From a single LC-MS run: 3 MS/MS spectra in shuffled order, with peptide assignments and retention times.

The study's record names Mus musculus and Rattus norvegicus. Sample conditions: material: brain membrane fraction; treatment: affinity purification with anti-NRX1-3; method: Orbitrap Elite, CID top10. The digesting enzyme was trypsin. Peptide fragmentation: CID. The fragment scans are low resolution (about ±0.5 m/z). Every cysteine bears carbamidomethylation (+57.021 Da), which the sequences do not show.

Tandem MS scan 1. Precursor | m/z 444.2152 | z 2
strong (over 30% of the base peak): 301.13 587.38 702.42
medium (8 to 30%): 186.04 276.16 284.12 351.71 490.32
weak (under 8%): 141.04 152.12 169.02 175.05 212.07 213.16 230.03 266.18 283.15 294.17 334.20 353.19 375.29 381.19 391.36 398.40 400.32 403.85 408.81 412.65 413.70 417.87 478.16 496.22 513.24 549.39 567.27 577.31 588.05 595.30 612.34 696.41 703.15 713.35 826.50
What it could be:
- ANDPDVTR | 99%
Peak assignments:
b2-NH3: 169.02
y1: 175.05
b2: 186.04
y2: 276.16
b3-H2O: 283.15
b3-NH3: 284.12
y5 2+: 294.17
b3: 301.13
y6 2+: 351.71
y3: 375.29
b4-NH3: 381.19
y7 2+: 408.81
y4: 490.32
b5-NH3: 496.22
b5: 513.24
y5: 587.38
b6-NH3: 595.30
b6: 612.34
y6: 702.42
b7: 713.35
tR = 11.5 min

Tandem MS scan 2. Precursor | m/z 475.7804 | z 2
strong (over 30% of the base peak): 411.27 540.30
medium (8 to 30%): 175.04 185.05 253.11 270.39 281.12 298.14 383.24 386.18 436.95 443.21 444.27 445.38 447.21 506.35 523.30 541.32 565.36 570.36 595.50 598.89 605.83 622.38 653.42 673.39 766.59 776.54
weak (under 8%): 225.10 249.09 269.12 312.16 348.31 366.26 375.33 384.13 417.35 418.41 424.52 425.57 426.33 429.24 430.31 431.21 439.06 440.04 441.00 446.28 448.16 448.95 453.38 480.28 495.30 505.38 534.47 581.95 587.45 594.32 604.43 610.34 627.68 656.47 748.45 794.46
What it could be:
- (+27.99)-RLLPGGPGR | 90%
Peak assignments:
y1: 175.04
b1: 185.05
b2-NH3: 281.12
b2: 298.14
y3-NH3: 312.16
a3: 383.24
y4: 386.18
b3: 411.27
y5: 443.21
y6-NH3: 523.30
y6: 540.30
y6 isotope: 541.32
b5: 565.36
b6-H2O: 604.43
b6: 622.38
y7: 653.42
y8: 766.59
b8: 776.54
tR = 36.8 min

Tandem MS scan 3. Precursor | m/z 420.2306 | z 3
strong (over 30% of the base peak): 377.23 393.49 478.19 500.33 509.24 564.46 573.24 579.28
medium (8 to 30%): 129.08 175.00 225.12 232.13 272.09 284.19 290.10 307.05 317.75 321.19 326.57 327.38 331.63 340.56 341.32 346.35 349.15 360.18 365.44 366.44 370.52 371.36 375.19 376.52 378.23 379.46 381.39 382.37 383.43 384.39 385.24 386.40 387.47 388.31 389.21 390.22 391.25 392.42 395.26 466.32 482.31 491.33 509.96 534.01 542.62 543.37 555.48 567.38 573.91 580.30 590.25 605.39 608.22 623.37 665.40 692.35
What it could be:
- IKSHTLTTSDR | 99%
Peak assignments:
y2-H2O: 272.09
b5 2+: 284.19
y2: 290.10
y3-NH3: 360.18
y3: 377.23
y3 isotope: 378.23
b7 2+: 391.25
y4: 478.19
y9 2+: 509.24
y10-H2O 2+: 564.46
b5: 567.38
y10 2+: 573.24
y5: 579.28
y5 isotope: 580.30
y6: 692.35
tR = 13.0 min